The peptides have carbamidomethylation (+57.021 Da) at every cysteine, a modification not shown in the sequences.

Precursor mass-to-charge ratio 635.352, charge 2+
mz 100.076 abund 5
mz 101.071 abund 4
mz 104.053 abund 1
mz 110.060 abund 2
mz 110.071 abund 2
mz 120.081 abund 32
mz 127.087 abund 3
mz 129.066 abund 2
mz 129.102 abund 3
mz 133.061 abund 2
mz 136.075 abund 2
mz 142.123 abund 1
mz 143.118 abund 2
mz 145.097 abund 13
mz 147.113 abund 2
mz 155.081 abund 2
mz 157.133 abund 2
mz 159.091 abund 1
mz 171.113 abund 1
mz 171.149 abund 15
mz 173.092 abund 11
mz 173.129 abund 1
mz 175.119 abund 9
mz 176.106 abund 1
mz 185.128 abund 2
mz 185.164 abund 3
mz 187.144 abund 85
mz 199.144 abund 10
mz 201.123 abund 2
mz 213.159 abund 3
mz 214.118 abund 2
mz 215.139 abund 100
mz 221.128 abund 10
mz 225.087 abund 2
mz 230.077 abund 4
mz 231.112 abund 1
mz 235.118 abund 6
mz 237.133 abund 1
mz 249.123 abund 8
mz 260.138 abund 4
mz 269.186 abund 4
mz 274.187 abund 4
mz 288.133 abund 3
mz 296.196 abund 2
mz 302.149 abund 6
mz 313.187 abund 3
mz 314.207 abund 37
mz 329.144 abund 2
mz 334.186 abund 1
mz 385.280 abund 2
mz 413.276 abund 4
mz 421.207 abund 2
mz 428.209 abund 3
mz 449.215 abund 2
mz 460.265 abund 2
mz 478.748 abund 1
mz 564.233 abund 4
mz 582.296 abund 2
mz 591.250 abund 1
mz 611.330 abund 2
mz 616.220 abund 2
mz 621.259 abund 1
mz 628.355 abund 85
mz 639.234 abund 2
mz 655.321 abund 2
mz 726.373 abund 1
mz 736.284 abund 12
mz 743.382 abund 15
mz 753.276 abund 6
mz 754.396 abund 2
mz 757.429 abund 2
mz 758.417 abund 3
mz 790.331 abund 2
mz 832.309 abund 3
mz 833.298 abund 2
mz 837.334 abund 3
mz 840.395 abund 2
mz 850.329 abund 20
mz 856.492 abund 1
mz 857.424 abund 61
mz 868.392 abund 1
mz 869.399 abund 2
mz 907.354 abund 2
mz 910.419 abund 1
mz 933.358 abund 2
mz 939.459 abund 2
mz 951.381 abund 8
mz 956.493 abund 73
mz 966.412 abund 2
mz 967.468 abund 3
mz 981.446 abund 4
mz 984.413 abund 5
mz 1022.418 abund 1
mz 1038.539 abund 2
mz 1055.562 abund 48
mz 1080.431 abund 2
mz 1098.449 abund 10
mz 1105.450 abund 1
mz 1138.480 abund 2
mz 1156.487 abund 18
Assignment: TLVVNDPAWVR
Confidence in the match: very high, 99%
Modified residues: none
Monoisotopic mass: 1268.6877 Da
Intensity explained: 67%
Bond coverage: 8 of 10
Neutral mass: 1268.689 Da
Order not fixed by the main ion series: T1-L2, P7-A8
Assigned peaks: b2 215.139; y5 628.355; a2 187.144; y8 956.493; y7 857.424; y9 1055.562; b3 314.207; int. VV-CO 171.149; y6 743.382; int. VV 199.144; y1 175.119; y2 274.187; b4 413.276; int. ND 230.077; int. LV-CO 185.164; int. LV 213.159; int. VVN 313.187; y3 460.265; y8-NH3 939.459; y9-NH3 1038.539; int. VN 214.118; y7-NH3 840.395; b3-H2O 296.196; int. VND 329.144; a4 385.280; y5-NH3 611.330; y8++ 478.748; imm(W) 159.091

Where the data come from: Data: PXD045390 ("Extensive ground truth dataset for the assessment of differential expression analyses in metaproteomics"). The proteins underwent trypsin digestion. The peptide ions were fragmented by HCD; the mass spectrometer was Orbitrap Exploris 480.